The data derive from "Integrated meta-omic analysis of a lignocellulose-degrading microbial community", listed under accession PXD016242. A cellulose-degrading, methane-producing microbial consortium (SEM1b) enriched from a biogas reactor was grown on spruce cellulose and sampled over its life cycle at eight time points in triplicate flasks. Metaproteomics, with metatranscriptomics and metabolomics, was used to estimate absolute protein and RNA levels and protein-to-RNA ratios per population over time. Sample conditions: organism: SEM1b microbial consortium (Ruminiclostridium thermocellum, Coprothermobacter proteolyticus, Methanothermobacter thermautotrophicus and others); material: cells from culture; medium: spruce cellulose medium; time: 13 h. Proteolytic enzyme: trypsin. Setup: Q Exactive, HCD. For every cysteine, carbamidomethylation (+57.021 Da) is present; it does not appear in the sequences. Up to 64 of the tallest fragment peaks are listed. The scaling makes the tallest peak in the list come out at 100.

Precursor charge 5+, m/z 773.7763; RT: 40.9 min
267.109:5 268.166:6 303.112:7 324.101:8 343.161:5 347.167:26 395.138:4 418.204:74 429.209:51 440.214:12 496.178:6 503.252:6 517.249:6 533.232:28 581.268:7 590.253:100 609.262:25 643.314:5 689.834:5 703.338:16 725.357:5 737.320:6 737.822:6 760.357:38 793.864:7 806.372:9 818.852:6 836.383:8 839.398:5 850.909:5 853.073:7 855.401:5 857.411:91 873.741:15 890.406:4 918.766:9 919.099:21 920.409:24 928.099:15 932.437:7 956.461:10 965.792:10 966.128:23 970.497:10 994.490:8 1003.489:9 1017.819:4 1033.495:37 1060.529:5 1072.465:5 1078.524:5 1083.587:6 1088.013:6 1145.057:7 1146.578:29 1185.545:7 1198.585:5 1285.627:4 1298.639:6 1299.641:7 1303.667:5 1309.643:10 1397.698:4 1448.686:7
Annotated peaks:
267.109 internal-EH
268.166 internal-IPG
303.112 internal-CAA
324.101 internal-YC
343.161 b_3
347.167 y_3
395.138 internal-YCA
418.204 y_4
429.209 y_9^2+
440.214 internal-PGLGD
496.178 internal-NDEH
517.249 b_9^2+
533.232 y_5
581.268 a_5
590.253 y_6
609.262 b_5
703.338 y_7
760.357 y_8
806.372 b_14^2+
839.398 y_9-18
857.411 y_9
873.741 b_23^3+
920.409 b_8
928.099 b_24^3+
965.792 b_25^3+
966.128 b_25^3+ isotope
970.497 y_10
1003.489 b_26^3+
1033.495 b_9
1083.587 y_11
1146.578 b_10
1198.585 y_23^2+
1303.667 y_13
1309.643 b_11
Likeliest peptide: INDEHPDVLIYCAAVDDKLNEHGYIIPGLGDAGDR (confidence 99%)
Modifications: only the fixed ones | Chemical formula: C168H258N46O57S | Theoretical neutral mass: 3863.8425 Da | Precursor error: +0.7 ppm | Explained intensity: 79% | Bonds covered: 19 of 34 | Species: Acetivibrio thermocellus